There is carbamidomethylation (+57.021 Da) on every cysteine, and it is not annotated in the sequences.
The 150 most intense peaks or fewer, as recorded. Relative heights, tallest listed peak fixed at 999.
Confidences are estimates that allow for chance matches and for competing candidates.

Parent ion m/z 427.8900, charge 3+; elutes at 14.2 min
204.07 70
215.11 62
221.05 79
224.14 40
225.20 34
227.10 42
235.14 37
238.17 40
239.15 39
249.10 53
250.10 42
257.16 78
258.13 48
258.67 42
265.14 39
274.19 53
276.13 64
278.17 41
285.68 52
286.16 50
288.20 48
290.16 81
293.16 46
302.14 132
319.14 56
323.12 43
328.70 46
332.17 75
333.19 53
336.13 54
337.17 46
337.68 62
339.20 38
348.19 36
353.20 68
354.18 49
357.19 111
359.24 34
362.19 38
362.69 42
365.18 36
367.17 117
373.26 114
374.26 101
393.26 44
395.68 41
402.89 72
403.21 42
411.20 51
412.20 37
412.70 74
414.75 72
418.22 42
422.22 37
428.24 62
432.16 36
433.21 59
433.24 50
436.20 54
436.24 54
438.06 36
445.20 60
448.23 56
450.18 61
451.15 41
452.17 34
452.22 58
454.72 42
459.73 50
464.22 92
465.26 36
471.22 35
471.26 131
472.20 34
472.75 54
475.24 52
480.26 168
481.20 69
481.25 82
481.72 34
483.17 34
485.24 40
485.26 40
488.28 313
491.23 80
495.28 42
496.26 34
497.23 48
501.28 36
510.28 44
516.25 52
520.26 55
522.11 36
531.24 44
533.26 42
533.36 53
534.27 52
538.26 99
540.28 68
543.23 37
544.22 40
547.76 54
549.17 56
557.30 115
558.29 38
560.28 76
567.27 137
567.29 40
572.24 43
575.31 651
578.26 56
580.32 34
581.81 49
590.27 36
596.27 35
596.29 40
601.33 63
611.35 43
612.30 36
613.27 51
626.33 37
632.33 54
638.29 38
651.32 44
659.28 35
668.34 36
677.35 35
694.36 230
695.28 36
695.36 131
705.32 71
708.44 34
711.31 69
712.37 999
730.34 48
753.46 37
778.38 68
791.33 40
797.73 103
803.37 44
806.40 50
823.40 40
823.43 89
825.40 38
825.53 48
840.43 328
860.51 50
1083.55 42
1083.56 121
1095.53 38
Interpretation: TPDKQHSDVVR
Assignment confidence: 99%
PTMs: none; Formula: C53H88N18O19; Mass error: +0.7 ppm; Intensity explained: 33%; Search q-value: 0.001; From protein: Ketol-acid reductoisomerase (NADP(+)) (ilvC, P05793); Termini: one end was not made by the enzyme
Interpreted peaks: {"274.19": "y(2)", "373.26": "y(3)", "488.28": "y(4)", "575.31": "y(5)", "712.37": "y(6)", "840.43": "y(7)", "1083.55": "y(9)", "354.18": "b(6)++", "257.16": "y(2)-NH3", "471.26": "y(4)-NH3", "557.30": "y(5)-H2O", "558.29": "y(5)-NH3", "694.36": "y(6)-H2O", "823.40": "y(7)-NH3", "412.20": "y(7)-NH3++", "581.81": "y(10)-H2O++", "422.22": "precursor-NH3+++", "481.25": "int KQHS", "695.36": "y(6)-H2O 13C"}

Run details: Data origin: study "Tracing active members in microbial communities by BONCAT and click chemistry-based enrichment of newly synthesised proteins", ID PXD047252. The study covers Saccharomyces cerevisiae and Escherichia coli str. K-12 substr. W3110. The sample: extract: newly synthesised protein eluate (amino acid-blocked streptavidin beads). The proteins had been digested by trypsin. The mass spectrometer used for acquisition was Bruker Daltonics timsTOF series.